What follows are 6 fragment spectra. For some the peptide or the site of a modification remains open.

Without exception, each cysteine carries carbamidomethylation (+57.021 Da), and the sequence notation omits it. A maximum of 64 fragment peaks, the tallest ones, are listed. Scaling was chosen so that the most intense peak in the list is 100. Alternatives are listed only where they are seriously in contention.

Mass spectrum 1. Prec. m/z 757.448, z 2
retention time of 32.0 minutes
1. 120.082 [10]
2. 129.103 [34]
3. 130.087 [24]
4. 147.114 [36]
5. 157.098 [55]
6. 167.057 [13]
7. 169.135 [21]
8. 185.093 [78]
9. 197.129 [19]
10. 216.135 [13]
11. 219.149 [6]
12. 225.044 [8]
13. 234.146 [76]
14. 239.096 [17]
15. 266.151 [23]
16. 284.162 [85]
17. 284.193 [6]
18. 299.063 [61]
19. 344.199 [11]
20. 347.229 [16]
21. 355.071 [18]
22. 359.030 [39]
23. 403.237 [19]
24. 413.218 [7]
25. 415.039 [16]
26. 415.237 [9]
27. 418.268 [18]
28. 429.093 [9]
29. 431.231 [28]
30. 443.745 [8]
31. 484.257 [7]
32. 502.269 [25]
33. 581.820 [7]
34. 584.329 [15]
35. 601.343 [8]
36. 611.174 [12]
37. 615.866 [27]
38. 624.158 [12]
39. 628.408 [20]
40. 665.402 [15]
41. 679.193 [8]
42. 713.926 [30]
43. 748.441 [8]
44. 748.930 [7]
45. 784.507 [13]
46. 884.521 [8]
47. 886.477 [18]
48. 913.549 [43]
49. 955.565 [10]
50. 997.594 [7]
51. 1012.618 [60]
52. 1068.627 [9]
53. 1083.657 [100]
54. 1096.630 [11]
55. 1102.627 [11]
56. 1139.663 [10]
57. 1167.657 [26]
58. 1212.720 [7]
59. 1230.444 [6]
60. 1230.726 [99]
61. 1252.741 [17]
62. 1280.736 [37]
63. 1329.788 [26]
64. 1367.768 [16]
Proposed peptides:
1. SPVFAVERPIALSK [toss-up, 50%]
2. SPVFAVERPIAISK [toss-up, 50%]
Leucine and isoleucine cannot be told apart here.
Ion assignments, taking the likeliest candidate:
120.082 Imm-F
129.103 y1-H2O
130.087 y1-NH3
147.114 y1
157.098 a2
169.135 internal PV-CO
185.093 b2
197.129 internal PV
216.135 y2-H2O
234.146 y2
266.151 b3-H2O
284.162 b3
344.199 internal PVF
347.229 y3
403.237 a4
413.218 b4-H2O
415.237 internal PVFA
418.268 y4
431.231 b4
443.745 b8++
484.257 b5-H2O
502.269 b5
584.329 b11++
601.343 b6
615.866 y11++
628.408 y6
665.402 y12++
713.926 y13++
748.441 precursor-H2O++
748.930 precursor-NH3++
784.507 y7
886.477 b8
913.549 y8
1012.618 y9
1068.627 a10
1083.657 y10
1096.630 b10
1139.663 a11
1167.657 b11
1212.720 y11-H2O
1230.726 y11
1252.741 a12
1280.736 b12
1329.788 y12
1367.768 b13

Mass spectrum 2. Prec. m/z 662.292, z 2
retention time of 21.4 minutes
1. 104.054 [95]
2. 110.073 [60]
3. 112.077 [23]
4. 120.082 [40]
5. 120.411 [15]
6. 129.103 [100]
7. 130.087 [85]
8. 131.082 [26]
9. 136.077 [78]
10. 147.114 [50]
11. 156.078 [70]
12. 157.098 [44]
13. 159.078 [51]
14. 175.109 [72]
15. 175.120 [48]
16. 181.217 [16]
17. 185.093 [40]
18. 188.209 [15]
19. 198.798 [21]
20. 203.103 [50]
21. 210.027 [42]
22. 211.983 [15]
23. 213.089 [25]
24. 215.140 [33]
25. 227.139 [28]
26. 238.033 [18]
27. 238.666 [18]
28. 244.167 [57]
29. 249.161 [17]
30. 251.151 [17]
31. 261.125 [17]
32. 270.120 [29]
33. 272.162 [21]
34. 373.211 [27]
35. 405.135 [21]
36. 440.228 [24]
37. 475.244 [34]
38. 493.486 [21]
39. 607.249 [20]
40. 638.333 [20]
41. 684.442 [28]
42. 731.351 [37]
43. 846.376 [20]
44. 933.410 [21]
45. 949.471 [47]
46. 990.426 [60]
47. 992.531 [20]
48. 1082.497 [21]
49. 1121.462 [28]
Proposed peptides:
1. TTMGSDGFSGLNH [near certain, 99%]
Modifications: none
Chemical formula: C54H82N16O21S
Species: Influenza B
Ion assignments:
104.054 Imm-M
110.073 Imm-H
120.082 Imm-F
156.078 y1
175.109 a2
185.093 b2-H2O
203.103 b2
270.120 y2
440.228 y4
731.351 y7
846.376 y8
933.410 y9
990.426 y10
1121.462 y11

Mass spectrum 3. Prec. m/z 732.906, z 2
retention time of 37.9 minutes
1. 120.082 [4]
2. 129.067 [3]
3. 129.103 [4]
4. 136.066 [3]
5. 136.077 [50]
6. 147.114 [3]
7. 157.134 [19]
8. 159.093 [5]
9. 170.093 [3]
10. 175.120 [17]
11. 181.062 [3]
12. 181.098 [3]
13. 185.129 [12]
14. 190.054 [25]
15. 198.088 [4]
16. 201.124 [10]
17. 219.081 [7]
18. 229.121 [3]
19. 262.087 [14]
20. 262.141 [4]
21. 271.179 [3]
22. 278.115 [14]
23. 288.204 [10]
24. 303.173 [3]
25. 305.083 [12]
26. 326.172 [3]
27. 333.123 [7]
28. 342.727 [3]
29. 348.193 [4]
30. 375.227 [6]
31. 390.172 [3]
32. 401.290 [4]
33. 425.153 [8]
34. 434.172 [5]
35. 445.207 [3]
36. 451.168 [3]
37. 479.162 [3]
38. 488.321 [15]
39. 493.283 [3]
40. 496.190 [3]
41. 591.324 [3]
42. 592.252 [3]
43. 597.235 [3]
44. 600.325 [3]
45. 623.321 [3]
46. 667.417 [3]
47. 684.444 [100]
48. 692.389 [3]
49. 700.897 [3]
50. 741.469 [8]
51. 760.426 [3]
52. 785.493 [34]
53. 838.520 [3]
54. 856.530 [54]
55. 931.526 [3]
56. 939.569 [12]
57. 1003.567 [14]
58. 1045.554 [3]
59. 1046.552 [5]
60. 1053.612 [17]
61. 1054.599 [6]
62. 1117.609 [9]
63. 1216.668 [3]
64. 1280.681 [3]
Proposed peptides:
1. ALYNM(ox)ATPVSILR [near certain, 99%]
Modifications: oxidation on M5
Chemical formula: C65H109N17O19S
Species: Influenza B
Ion assignments:
136.077 Imm-Y
157.134 a2
175.120 y1
185.129 b2
201.124 internal SI
219.081 internal M(ox)A
262.087 internal NM(ox)
271.179 y2-NH3
278.115 internal YN
288.204 y2
333.123 internal NM(ox)A
342.727 y6++
348.193 b3
401.290 y3
425.153 internal YNM(ox)
434.172 internal NM(ox)AT
445.207 b4-NH3
488.321 y4
493.283 y9-H2O++
496.190 internal YNM(ox)A
592.252 b5-NH3
667.417 y6-NH3
684.444 y6
785.493 y7
838.520 y8-H2O
856.530 y8
939.569 y9-CH4SO
1003.567 y9
1053.612 y10-CH4SO
1117.609 y10
1216.668 y11-CH4SO
1280.681 y11

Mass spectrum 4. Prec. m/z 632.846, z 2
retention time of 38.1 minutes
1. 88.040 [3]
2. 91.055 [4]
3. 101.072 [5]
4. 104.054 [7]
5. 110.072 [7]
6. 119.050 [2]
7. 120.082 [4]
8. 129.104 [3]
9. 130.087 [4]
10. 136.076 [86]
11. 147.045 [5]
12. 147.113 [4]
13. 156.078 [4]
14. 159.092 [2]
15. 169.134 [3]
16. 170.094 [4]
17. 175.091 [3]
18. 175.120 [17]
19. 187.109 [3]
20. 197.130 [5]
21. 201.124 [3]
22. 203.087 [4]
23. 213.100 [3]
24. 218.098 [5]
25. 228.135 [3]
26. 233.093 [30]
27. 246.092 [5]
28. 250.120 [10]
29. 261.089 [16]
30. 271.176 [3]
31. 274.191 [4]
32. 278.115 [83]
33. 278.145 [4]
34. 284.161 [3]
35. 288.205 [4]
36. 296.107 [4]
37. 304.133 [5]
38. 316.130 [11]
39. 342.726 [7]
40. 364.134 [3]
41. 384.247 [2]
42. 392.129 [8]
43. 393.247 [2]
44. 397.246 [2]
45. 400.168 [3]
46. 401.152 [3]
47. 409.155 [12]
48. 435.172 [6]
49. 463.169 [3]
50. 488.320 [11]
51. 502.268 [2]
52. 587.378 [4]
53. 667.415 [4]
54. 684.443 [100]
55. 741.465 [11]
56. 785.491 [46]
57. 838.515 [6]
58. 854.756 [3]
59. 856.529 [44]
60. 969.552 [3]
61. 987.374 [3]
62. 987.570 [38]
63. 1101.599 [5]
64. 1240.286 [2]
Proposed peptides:
1. YNMATPVSILR [near certain, 99%]
Modifications: none
Chemical formula: C56H93N15O16S
Species: Influenza B
Ion assignments:
104.054 Imm-M
136.076 Imm-Y
169.134 internal PV-CO
175.091 internal MA-CO
175.120 y1
187.109 internal VS
197.130 internal PV
201.124 internal SI
203.087 internal MA
218.098 internal NM-CO
246.092 internal NM
250.120 a2
261.089 b2-NH3
271.176 y2-NH3
278.115 b2
284.161 internal PVS
288.205 y2
304.133 internal MAT
342.726 y6++
384.247 y7-H2O++
392.129 b3-NH3
393.247 y7++
397.246 internal PVSI
409.155 b3
463.169 b4-NH3
488.320 y4
667.415 y6-NH3
684.443 y6
785.491 y7
838.515 y8-H2O
856.529 y8
969.552 y9-H2O
987.570 y9

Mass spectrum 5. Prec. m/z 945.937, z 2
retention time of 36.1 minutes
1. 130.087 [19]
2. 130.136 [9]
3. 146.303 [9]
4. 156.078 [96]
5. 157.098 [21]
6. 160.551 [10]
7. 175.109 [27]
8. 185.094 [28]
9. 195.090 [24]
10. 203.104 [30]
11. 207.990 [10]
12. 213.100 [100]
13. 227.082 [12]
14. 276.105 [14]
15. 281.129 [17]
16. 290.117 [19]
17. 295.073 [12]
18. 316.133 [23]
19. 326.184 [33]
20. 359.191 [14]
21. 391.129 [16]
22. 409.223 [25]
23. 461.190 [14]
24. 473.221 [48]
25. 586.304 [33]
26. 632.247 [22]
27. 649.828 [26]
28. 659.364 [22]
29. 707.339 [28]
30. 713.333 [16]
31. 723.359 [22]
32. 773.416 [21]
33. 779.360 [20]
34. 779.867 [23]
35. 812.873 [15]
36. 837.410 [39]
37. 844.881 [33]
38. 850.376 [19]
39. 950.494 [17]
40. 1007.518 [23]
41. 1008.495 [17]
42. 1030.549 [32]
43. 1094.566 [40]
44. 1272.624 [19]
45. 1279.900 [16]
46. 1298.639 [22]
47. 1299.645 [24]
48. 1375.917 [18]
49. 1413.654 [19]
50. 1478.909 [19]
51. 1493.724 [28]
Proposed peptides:
1. TTMGSDGFSGLNHIM(ox)IGH [near certain, 99%]
Modifications: oxidation on M15
Chemical formula: C79H123N23O27S2
Species: Influenza B
Ion assignments:
156.078 y1
175.109 a2
185.094 b2-H2O
195.090 y2-H2O
203.104 b2
213.100 y2
276.105 internal MGS
290.117 internal TMG
316.133 b3-H2O
326.184 y3
391.129 internal MGSD
409.223 y4-CH4SO
473.221 y4
586.304 y5
632.247 b7-H2O
649.828 y12++
659.364 y6-CH4SO
707.339 y13++
723.359 y6
779.360 y15++
779.867 y15++ isotope
837.410 y7
844.881 y16++
950.494 y8
1007.518 y9
1030.549 y10-CH4SO
1298.639 y12
1299.645 y12 isotope
1413.654 y13
1493.724 y15-CH4SO

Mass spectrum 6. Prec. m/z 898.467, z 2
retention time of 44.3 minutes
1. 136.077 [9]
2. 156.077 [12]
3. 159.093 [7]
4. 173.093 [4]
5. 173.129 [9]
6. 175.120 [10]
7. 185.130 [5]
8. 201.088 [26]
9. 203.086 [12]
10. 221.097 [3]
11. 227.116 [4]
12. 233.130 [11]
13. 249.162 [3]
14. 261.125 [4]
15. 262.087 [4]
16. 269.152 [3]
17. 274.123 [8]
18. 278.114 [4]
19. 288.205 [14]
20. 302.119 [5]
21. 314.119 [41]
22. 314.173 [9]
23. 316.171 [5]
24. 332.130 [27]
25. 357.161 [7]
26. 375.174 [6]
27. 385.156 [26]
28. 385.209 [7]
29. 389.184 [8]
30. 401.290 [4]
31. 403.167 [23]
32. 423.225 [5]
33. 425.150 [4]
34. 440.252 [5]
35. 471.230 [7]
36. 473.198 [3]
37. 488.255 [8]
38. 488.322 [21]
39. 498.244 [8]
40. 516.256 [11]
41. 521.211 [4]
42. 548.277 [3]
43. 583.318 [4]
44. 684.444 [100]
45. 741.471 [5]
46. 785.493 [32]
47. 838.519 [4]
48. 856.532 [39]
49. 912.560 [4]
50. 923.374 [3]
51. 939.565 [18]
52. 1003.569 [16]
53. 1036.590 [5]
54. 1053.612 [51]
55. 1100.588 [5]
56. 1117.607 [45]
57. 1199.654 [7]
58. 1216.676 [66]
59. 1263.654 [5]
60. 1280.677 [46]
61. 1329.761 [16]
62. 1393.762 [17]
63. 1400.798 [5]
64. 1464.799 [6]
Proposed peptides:
1. EAMALYNM(ox)ATPVSILR [near certain, 99%]
Modifications: oxidation on M8
Chemical formula: C78H130N20O24S2
Species: Influenza B
Ion assignments:
136.077 Imm-Y
173.093 a2
175.120 y1
185.130 internal AL
201.088 b2
203.086 internal AM
262.087 internal NM(ox)
274.123 internal AMA
278.114 internal YN
288.205 y2
314.119 b3-H2O
316.171 internal MAL
332.130 b3
375.174 a4
385.156 b4-H2O
385.209 internal TPVS
401.290 y3
403.167 b4
425.150 internal YNM(ox)
488.255 a5
488.322 y4
498.244 b5-H2O
516.256 b5
684.444 y6
785.493 y7
838.519 y8-H2O
856.532 y8
923.374 b8-NH3
939.565 y9-CH4SO
1003.569 y9
1053.612 y10-CH4SO
1100.588 y10-NH3
1117.607 y10
1216.676 y11-CH4SO
1263.654 y11-NH3
1280.677 y11
1329.761 y12-CH4SO
1393.762 y12
1400.798 y13-CH4SO
1464.799 y13

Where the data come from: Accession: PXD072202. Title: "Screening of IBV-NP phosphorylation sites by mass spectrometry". The study covers Influenza B virus and Influenza B virus (B/Yamanashi/61/2008). Experimental condition: strain: B/Yamanashi/61/2008; extract: in-gel tryptic digest. The digesting enzyme was trypsin. Acquisition was done on Q Exactive.